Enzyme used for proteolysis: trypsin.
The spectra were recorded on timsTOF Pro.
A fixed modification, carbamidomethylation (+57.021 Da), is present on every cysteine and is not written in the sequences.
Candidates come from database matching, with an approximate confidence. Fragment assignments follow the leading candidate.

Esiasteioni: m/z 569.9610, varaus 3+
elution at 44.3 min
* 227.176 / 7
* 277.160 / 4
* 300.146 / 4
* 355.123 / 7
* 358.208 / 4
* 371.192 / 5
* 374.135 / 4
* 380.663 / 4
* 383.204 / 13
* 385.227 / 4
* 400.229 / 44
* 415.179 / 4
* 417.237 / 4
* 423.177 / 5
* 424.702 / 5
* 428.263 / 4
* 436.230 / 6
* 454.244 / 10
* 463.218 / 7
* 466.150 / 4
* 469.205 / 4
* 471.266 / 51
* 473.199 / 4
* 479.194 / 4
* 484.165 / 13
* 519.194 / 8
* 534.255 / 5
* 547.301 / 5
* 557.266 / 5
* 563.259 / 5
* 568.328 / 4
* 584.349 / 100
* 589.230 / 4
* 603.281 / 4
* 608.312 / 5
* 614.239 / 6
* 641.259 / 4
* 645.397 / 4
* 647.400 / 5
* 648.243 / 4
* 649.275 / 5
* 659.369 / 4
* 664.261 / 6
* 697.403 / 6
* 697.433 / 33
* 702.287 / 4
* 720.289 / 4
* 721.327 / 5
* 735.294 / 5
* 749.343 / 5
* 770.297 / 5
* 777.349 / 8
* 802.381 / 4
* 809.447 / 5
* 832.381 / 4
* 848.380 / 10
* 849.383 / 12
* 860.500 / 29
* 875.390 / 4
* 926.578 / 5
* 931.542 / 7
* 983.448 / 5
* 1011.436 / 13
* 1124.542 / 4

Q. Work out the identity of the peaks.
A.
400.229  y3 +PQR
471.266  y4 +A
584.349  y5 +L
697.433  y6 +I
860.500  y7 +Y
931.542  y8 +A
664.261  b6
777.349  b7 +L
848.380  b8 +A
1011.436  b9 +Y
1124.542  b10 +I
383.204  y3-NH3
454.244  y4-NH3
749.343  a7
983.448  a9
227.176  internal-IL
371.192  internal-GELA

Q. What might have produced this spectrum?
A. YQADGELAYILAPQR (0.99)